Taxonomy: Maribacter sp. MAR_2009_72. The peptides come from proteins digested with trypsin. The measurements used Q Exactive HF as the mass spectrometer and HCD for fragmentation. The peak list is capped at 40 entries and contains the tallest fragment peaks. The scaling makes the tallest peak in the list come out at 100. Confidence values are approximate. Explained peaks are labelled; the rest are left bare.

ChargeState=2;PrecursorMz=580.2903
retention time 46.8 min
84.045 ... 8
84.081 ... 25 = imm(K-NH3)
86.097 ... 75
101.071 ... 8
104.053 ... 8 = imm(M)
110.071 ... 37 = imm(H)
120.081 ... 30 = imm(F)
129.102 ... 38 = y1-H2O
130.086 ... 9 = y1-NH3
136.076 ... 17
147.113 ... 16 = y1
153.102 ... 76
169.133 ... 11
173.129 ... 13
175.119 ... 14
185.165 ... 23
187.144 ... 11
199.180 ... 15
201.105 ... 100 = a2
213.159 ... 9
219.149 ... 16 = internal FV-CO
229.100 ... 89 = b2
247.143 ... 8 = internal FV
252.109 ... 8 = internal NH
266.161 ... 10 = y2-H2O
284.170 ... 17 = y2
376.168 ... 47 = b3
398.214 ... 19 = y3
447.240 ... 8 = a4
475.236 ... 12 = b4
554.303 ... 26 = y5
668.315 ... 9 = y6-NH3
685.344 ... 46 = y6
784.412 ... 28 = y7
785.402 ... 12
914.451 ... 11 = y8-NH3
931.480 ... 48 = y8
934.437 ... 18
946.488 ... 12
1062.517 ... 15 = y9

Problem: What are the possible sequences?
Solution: PMFVMGVNHK - 99%

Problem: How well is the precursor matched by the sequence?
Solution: Taking 580.2912 as the calculated m/z, the error equals -1.5 ppm.

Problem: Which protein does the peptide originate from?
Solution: Glyceraldehyde-3-phosphate dehydrogenase (gap, A0ABU7IWD2, Maribacter cobaltidurans), residues 128 to 137.

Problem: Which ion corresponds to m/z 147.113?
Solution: m/z 147.113 is identified as y1, representing the last residue (K), charge 1+.